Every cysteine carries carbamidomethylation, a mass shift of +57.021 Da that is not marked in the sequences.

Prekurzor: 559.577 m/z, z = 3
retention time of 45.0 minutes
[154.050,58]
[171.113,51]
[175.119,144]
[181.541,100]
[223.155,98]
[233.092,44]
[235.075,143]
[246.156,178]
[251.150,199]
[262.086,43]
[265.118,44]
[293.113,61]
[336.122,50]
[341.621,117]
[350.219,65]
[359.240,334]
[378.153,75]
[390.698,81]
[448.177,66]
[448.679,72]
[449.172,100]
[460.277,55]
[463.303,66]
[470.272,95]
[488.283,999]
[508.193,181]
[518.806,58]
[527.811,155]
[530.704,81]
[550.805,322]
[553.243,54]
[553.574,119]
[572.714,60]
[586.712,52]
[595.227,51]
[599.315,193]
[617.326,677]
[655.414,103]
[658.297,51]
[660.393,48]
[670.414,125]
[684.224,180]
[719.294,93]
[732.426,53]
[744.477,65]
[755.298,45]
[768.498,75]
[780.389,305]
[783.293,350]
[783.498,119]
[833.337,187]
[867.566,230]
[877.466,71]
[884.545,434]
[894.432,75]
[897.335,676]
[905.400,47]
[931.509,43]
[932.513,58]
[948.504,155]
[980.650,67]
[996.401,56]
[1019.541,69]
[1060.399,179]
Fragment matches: {"175.12": "y1 +R", "246.16": "y2 +A", "359.24": "y3 +L", "488.28": "y4 +E", "617.33": "y5 +E", "780.39": "y6 +Y", "390.70": "y6 2+", "894.43": "y7 +N", "262.09": "b2 +M[+15.9949]N", "684.22": "b6", "783.29": "b7 +V", "897.34": "b8 +N", "1060.40": "b9 +Y", "470.27": "y4-H2O", "599.32": "y5-H2O", "719.29": "b7-CH4SO", "833.34": "b8-CH4SO", "996.40": "b9-CH4SO", "755.30": "a7", "553.57": "precursor-H2O 3+", "265.12": "internal-YE-CO", "293.11": "internal-YE"}
Rank 1: M[+15.9949]NVSPDVNYEELAR plus an aluminium ion in place of three protons (+23.958 Da), site not determined
Estimated confidence: 0.90
Protein match: 26S proteasome regulatory subunit 6A (PSMC3, P17980); Location: 373-386; Measured neutral mass: 1675.709 Da

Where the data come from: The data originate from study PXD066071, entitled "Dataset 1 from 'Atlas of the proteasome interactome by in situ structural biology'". Biological source: Homo sapiens. Protease used: trypsin. The mass spectrometer used for acquisition was Orbitrap Eclipse.